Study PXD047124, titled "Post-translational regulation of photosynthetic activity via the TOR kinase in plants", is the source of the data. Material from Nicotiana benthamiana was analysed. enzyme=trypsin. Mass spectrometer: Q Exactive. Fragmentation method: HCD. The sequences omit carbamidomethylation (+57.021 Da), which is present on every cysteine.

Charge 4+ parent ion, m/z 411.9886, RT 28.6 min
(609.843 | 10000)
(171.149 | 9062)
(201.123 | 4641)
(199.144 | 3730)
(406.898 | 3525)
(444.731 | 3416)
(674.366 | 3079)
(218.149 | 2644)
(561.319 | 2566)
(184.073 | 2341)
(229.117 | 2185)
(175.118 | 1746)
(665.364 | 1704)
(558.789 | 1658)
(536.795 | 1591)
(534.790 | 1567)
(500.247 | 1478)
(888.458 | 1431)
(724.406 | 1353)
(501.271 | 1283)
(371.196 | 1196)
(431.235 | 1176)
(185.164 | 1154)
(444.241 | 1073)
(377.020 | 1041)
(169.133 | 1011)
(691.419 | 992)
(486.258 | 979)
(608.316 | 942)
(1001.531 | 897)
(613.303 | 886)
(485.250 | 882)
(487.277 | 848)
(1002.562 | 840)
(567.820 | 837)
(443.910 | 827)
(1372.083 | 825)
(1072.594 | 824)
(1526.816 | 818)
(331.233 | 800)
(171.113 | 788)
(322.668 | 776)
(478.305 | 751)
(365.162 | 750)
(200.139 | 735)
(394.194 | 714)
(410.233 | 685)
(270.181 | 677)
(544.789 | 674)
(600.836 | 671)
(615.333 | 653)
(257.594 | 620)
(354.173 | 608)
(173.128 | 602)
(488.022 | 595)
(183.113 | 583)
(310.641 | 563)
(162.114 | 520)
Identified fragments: 218.15 y2 +AK | 331.23 y3 +I | 478.31 y4 +F | 691.42 y7 +GGV | 561.32 y10^2 +HRH | 609.84 y11^2 +P | 406.90 y11^3 | 674.37 y12^2 +E | 199.14 b2 +VV | 534.79 b10^2 | 200.14 y2-H2O | 201.12 y2-NH3 | 665.36 y12-H2O^2 | 171.15 a2 | 229.12 VE internal
Top candidate: VVVEPHRHGGVFIAK [99%]
Modifications: none; Formula: C76H121N23O18; Error: -0.4 ppm; Order not fixed by the main ion series: H6-H8, A14-K15